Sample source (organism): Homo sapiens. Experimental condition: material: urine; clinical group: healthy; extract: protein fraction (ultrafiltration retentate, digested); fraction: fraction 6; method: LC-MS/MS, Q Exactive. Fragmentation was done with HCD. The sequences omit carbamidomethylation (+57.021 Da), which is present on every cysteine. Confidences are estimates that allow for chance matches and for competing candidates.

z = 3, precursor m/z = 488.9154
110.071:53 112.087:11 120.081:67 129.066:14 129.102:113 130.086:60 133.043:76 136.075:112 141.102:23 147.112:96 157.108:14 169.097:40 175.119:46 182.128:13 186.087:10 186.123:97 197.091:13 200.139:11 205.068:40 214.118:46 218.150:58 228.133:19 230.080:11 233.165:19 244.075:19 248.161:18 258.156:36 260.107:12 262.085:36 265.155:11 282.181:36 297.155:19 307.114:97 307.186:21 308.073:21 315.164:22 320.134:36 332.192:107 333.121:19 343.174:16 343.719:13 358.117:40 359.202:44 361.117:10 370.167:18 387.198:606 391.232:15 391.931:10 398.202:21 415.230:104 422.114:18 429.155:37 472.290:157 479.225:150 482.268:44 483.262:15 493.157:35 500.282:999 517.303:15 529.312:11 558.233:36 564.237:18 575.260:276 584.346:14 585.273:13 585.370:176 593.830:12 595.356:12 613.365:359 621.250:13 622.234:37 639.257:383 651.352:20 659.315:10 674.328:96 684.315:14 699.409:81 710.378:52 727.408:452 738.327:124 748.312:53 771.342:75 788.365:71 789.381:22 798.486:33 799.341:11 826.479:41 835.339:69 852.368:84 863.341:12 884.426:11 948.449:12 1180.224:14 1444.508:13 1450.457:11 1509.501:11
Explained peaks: 147.112 is y1 +K, 218.150 is y2 +A, 332.192 is y3 +N, 479.225 is y4 +M[Oxidation], 639.257 is y5 +C, 320.134 is y5++, 738.327 is y6 +V, 852.368 is y7 +N, 258.156 is b2 +RT, 387.198 is b3 +E, 500.282 is b4 +L, 613.365 is b5 +L, 307.186 is b5++, 727.408 is b6 +N, 826.479 is b7 +V, 129.102 is y1-H2O, 130.086 is y1-NH3, 200.139 is y2-H2O, 315.164 is y3-NH3, 415.230 is y4-CH4SO, 575.260 is y5-CH4SO, 622.234 is y5-NH3, 674.328 is y6-CH4SO, 788.365 is y7-CH4SO, 835.339 is y7-NH3, 370.167 is b3-NH3, 482.268 is b4-H2O, 595.356 is b5-H2O, 710.378 is b6-NH3, 359.202 is a3, 472.290 is a4, 585.370 is a5, 699.409 is a6, 798.486 is a7, 186.087 is internal NA, 186.123 is internal NV-CO, 214.118 is internal NV, 228.133 is internal LN, 260.107 is internal VC, 262.085 is internal M[Oxidation]N, 308.073 is internal CM[Oxidation], 333.121 is internal M[Oxidation]NA, 422.114 is internal CM[Oxidation]N, 112.087 is imm R-NH3, 133.043 is imm C(cam)
Rank 1: RTELLNVCM[Oxidation]NAK
Assignment confidence: confident
Other possibilities: none in contention
Mods: oxidation on M9; Chemical formula: C59H105N19O20S2; Calculated mass: 1463.7225 Da; Matched intensity: 81%; Bonds covered: 10 of 11; Precursor neutral mass: 1463.724 Da